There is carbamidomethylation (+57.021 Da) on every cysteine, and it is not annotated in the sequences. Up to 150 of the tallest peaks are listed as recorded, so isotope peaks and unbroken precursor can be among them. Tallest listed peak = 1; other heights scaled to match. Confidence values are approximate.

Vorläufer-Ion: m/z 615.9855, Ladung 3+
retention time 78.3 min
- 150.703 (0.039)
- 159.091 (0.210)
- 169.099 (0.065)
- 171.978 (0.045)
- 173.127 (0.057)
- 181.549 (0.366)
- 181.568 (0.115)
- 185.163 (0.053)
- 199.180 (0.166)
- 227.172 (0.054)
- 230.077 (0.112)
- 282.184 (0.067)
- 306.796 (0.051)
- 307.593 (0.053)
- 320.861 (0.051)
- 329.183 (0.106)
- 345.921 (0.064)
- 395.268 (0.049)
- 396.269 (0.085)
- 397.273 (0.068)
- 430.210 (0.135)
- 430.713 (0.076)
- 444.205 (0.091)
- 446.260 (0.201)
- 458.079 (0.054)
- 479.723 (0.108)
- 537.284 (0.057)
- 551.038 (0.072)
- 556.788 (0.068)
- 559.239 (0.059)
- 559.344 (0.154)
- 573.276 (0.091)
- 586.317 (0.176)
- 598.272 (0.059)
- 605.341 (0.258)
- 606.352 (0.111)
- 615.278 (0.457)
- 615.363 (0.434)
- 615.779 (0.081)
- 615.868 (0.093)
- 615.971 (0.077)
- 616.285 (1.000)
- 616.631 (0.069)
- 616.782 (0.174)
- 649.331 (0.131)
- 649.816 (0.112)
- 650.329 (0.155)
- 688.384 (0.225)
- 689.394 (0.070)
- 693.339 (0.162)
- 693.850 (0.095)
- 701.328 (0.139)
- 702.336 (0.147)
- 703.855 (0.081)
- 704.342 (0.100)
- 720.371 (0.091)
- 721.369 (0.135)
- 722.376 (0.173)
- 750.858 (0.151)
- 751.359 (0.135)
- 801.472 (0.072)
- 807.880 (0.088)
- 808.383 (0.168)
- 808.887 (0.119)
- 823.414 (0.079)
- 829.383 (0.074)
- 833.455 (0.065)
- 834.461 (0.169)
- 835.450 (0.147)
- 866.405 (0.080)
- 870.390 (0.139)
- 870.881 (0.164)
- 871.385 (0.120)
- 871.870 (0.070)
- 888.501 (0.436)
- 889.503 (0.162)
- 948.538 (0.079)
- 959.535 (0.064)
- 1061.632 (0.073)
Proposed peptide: KAEPM(ox)QWASLELPTTK (99%)
Molecular formula: C82H132N20O26S
Theoretical neutral mass: 1844.9342 Da
Explained intensity: 22%
Bonds covered: 9 of 15
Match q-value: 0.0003
Measured neutral mass: 1844.935 Da
Peak identities: 888.501 = y8 | 688.384 = y6 | 159.091 = imm. W | 446.260 = y4 | 889.503 = y8 iso1 | 559.344 = y5 | 702.336 = y12-17^2 | 701.328 = b6 | 870.390 = b7-17 | 479.723 = b8^2 | 329.183 = b3 | 444.205 = b7^2 | 573.276 = b5 | 801.472 = y7 | 959.535 = y9

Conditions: Taxonomy: Mus musculus. Immortalized mouse bone-marrow-derived macrophages were stimulated with hexa-acylated Kdo2-lipid A or tetra-acylated lipid IVa extracellularly, by transfection, or by Pam3CSK4 priming followed by transfection (non-canonical inflammasome stimulation), and profiled by label-free proteomics. These runs are a pilot comparing acyloxyacyl hydrolase (AOAH) knockout and wild-type macrophages under double stimulation with Kdo2-lipid A. The sample: strain: immortalized bone-marrow-derived macrophages (iBMDM); material: cells; genotype: AOAH knockout; treatment: Pam3CSK4 priming then transfected Kdo2-lipid A (double stimulation); time: 6 h priming then 24 h transfection. Peptides were produced with trypsin as the protease. For these measurements the instrument was LTQ Orbitrap Elite and fragmentation was done by HCD.